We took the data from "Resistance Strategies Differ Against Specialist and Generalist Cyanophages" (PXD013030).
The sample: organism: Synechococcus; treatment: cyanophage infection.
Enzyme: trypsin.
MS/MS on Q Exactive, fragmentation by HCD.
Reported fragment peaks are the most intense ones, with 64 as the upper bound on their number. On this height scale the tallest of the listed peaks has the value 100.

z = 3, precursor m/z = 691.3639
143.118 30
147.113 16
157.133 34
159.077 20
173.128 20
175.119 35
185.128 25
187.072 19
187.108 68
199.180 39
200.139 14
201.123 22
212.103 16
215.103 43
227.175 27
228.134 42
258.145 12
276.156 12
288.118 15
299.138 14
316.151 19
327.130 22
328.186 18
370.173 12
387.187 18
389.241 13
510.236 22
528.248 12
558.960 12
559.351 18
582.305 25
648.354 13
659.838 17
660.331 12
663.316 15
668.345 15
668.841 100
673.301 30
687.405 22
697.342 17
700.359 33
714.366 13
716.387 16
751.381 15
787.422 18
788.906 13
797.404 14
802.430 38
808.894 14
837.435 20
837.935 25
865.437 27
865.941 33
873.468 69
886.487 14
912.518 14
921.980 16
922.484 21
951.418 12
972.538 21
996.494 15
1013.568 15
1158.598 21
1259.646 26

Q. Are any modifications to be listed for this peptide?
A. No reportable modification.

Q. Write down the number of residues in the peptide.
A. It contains 20 residues.

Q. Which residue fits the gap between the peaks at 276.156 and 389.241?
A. Gap 113.085: leucine or isoleucine (L/I), residue mass 113.084.

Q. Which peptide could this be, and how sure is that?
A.
  DVLATDVVTGEVADQGLIEK: secure

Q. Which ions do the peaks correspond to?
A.
147.11	y_1
187.11	a_2
215.10	b_2
258.15	y_2-H2O
276.16	y_2
288.12	ATD internal
316.15	TDV internal
328.19	b_3
387.19	ATDV internal
389.24	y_3
559.35	y_5
582.31	y_17^3+
687.41	y_6
714.37	b_7
802.43	y_7
837.44	y_16^2+
837.94	y_16^2+ 13C
873.47	y_8
972.54	y_9
1158.60	y_11
1259.65	y_12